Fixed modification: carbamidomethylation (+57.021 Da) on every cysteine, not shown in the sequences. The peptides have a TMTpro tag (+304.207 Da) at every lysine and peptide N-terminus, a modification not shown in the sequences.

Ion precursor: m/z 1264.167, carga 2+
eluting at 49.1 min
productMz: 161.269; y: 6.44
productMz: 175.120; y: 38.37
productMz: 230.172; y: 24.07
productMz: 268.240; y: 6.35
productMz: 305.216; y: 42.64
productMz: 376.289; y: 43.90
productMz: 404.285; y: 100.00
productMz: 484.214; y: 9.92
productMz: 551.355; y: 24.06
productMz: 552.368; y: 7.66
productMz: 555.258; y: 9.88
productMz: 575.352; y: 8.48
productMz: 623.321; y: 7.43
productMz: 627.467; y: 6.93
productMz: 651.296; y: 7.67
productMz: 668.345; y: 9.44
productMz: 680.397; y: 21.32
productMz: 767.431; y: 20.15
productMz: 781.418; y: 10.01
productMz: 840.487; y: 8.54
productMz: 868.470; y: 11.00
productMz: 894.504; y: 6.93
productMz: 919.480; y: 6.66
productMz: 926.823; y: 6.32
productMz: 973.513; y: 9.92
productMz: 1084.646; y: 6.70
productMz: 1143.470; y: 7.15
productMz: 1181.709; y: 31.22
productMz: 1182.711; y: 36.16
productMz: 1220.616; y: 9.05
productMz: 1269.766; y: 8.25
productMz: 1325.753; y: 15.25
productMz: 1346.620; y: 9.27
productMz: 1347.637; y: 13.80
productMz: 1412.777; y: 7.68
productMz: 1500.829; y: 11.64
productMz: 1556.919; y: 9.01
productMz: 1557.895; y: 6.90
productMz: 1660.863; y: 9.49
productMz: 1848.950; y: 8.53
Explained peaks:
y1 +R: 175.12
y5: 627.47
y10: 1084.65
y11 +P: 1181.71
y13 +GS: 1325.75
y14 +S: 1412.78
b1 +V: 404.29
b2 +F: 551.36
b3 +E: 680.40
b4 +S: 767.43
b5 +T: 868.47
b10: 1346.62
a1: 376.29
a5: 840.49
PGSNQ internal: 484.21
PGSNQA internal: 555.26
intact tag: 305.22
y11 isotope: 1182.71
Assignment: VFESTCSSGSPGSNQALLLLR (0.99)
Modified residues: only the fixed ones; Protein match: Leucine-rich PPR motif-containing protein, mitochondrial (Lrpprc, Q6PB66); Protein positions: 107-127; Organism: Mus musculus; Measured neutral mass: 2526.319 Da; Residues whose order the peaks leave open: C6-S7, G9-S10, G12-A16

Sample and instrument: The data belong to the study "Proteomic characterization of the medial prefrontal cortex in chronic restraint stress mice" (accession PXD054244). The sample was obtained from Mus musculus. Conditions of this sample: material: medial prefrontal cortex. Protease used: trypsin. The spectra were recorded on Orbitrap Fusion Lumos.